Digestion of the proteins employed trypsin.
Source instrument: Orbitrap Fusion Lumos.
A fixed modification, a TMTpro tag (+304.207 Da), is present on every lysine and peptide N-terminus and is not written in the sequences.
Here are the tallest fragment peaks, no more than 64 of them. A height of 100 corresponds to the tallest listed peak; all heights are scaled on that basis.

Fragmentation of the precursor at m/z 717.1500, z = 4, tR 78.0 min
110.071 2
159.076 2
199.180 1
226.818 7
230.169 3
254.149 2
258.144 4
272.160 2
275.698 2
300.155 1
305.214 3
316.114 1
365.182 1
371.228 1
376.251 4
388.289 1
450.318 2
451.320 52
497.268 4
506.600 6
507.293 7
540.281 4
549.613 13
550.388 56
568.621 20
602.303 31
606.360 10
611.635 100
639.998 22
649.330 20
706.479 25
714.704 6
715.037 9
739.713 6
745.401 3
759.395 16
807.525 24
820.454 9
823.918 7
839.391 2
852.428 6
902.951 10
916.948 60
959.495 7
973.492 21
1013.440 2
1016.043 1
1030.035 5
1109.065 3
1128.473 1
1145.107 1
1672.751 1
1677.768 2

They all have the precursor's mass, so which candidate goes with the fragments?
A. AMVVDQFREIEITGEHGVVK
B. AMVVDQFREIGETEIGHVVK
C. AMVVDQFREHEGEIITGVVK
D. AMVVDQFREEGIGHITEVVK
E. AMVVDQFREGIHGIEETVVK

Choice C, AMVVDQFREHEGEIITGVVK.

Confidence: 0.99
Fragment ions: 451.320 = y1 +K, 550.388 = y2 +V, 275.698 = y2^2, 706.479 = y4 +GV, 807.525 = y5 +T, 376.251 = b1 +A, 507.293 = b2 +M, 606.360 = b3 +V, 820.454 = b5 +VD, 759.395 = b10^2, 506.600 = b10^3, 823.918 = b11^2 +E, 549.613 = b11^3, 852.428 = b12^2 +G, 568.621 = b12^3, 916.948 = b13^2 +E, 611.635 = b13^3, 973.492 = b14^2 +I, 649.330 = b14^3, 1030.035 = b15^2 +I, 1109.065 = b17^2 +TG, 739.713 = b17^3, 159.076 = TG internal, 254.149 = ITG-H2O internal, 258.144 = TGV internal, 272.160 = ITG internal, 300.155 = GEI internal, 316.114 = EGE internal, 371.228 = ITGV internal, 110.071 = imm. H, 305.214 = tag ion